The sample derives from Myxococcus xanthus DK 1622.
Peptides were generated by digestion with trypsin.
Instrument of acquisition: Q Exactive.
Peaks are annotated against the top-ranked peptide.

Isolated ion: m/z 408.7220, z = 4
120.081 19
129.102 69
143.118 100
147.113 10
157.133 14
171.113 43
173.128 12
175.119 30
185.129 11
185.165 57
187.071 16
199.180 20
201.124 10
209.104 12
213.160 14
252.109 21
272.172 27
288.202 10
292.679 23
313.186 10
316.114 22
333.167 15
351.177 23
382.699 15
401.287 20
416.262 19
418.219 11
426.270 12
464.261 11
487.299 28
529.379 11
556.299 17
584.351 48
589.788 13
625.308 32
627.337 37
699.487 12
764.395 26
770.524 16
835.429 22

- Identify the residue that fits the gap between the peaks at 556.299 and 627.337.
  Measured gap 71.038 versus residue mass 71.037: a match to alanine (A).

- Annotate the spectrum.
  175.119 is y1, 272.172 is y2, 556.299 is y4, 627.337 is y5, 764.395 is y6, 382.699 is y6^2, 835.429 is y7, 418.219 is y7^2, 589.788 is y10^2, 625.308 is y11^2, 171.113 is b2, 143.118 is a2, 157.133 is internal IA-28, 185.129 is internal IA, 185.165 is internal VI-28, 187.071 is internal AD, 209.104 is internal AH, 213.160 is internal VI, 316.114 is internal ADE, 120.081 is Imm-F

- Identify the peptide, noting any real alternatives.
  AVVIADEVAHAFHPR
Reliability: 0.99

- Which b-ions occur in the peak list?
  b2.

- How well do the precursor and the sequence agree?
  The theoretical value, m/z 408.7218, yields a relative error of +0.6 ppm.

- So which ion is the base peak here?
  The ion at m/z 143.118 is a2, corresponding to the first 2 residues (AV), charge 1+, minus CO.